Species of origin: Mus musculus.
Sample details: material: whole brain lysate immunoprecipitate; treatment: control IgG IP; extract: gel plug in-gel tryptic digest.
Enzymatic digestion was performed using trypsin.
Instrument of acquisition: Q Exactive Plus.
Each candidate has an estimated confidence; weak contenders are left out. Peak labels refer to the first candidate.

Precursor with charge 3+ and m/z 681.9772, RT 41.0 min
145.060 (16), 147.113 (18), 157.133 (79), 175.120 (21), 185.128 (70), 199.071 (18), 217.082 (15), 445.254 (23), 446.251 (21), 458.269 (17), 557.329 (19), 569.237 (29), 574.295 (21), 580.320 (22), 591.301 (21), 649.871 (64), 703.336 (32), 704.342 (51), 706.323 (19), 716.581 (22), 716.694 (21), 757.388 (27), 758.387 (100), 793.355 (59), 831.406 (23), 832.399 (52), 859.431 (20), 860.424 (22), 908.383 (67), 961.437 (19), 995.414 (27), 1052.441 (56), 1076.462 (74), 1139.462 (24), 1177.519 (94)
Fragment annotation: 147.11 y1+; 591.30 y5+; 706.32 y6+; 793.36 y7+; 908.38 y8+; 995.41 y9+; 1052.44 y10+; 1139.46 y11+; 557.33 b5+
Putative peptide: SKELVSSSSSGSDSDSEVEK (0.99)
Chemical formula: C80H134N22O40
Matched intensity: 24%
Backbone bonds with an ion: 9 of 19
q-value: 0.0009
Protein match: Activated RNA polymerase II transcriptional coactivator p15 (Sub1, P11031)
Neutral mass: 2042.910 Da